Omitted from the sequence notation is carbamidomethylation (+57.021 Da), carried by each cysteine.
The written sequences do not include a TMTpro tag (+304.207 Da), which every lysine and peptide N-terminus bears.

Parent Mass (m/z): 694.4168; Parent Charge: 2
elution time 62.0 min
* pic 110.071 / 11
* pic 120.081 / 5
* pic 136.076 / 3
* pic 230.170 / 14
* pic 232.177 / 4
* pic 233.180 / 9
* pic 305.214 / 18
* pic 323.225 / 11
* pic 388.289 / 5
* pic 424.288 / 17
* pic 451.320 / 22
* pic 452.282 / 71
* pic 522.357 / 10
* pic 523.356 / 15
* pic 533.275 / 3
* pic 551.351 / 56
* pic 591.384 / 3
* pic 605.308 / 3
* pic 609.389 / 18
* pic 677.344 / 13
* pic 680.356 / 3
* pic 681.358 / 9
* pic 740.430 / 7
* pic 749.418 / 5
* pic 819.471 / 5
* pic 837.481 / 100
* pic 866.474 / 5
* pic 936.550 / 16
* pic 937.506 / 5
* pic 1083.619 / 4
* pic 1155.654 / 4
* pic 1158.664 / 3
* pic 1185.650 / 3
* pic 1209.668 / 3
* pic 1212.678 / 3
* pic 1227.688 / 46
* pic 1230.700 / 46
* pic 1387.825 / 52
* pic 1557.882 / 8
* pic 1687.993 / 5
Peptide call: FVPMSAK [99%]
Mods: only the fixed ones | Chemical formula: C52[13C]14H108N10[15N]4O15S | Calculated mass: 1386.8190 Da | Measured neutral mass: 1386.819 Da
Interpreted peaks: 120.081 [F immonium] | 305.214 [whole tag] | 424.288 [a1] | 451.320 [y1] | 452.282 [b1] | 522.357 [y2] | 523.356 [a2] | 551.351 [b2] | 591.384 [y3-H2O] | 609.389 [y3] | 740.430 [y4] | 819.471 [y5-H2O] | 837.481 [y5] | 866.474 [b5] | 936.550 [y6] | 937.506 [b6] | 1387.825 [prec]

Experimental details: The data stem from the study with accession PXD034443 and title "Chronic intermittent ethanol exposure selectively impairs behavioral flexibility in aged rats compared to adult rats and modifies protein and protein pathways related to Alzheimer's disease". Origin (species): Rattus norvegicus. Recorded for this sample: material: hippocampus; time: aged (70 weeks old at start); tmt mix: ethanol gavage and water gavage rats; fraction: 21. Proteolysis was carried out with trypsin. Instrument used: Q Exactive HF.